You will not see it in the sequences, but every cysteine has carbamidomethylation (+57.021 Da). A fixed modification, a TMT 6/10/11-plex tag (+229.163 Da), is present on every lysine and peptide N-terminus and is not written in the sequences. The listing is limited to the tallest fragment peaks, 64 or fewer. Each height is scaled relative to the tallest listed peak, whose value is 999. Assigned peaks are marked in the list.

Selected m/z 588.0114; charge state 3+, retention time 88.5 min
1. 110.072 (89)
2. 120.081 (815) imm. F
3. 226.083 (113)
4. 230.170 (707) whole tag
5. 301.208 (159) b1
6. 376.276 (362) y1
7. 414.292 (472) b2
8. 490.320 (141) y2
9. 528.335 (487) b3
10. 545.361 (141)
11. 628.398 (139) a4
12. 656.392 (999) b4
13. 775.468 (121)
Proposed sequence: AINQFLNELNK [0.99]
Formula: C74[13C]8H134N18[15N]2O22 | Theoretical neutral mass: 1761.0191 Da | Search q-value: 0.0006

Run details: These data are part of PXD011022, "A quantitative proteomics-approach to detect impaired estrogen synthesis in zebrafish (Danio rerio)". The sample was prepared from Danio rerio. Recorded for this sample: material: liver; time: 21 days exposure. Digestion: trypsin. Instrument = Q Exactive.